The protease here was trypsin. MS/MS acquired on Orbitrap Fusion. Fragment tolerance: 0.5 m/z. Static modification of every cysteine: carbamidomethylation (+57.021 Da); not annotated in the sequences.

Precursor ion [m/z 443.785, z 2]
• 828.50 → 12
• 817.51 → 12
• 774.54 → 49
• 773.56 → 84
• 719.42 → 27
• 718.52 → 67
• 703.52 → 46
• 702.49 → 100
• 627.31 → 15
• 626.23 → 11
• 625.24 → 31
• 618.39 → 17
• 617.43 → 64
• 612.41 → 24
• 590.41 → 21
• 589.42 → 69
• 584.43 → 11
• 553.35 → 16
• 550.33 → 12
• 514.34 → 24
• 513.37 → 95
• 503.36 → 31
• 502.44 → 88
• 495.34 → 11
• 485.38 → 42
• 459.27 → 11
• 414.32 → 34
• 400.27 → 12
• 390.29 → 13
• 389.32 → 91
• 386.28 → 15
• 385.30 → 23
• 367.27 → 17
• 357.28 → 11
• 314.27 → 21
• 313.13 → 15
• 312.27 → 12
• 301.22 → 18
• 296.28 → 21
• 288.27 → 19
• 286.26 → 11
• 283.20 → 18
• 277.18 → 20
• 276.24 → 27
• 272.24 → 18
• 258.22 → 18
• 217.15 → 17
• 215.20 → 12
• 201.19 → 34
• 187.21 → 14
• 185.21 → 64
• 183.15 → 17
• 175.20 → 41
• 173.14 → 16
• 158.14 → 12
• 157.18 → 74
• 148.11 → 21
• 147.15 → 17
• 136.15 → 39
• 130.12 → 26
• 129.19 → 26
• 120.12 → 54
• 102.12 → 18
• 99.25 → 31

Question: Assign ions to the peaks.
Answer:
- 129.19: y1-H2O
- 130.12: y1-NH3
- 147.15: y1
- 157.18: a2
- 185.21: b2
- 258.22: y2-H2O
- 276.24: y2
- 357.28: a4
- 367.27: b4-H2O
- 385.30: b4
- 389.32: y3
- 390.29: y3 13C
- 502.44: y4
- 503.36: y4 13C
- 589.42: y5
- 590.41: y5 13C
- 702.49: y6
- 703.52: y6 13C
- 773.56: y7
- 774.54: y7 13C

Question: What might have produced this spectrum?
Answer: IAISLLEK
Confidence: secure

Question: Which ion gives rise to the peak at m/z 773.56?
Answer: The ion y7 accounts for m/z 773.56: the last 7 residues (AISLLEK), charge 1+.

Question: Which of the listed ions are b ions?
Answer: b2 and b4.

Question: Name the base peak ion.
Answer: The identity of the m/z 702.49 peak is y6: the last 6 residues (ISLLEK), charge 1+.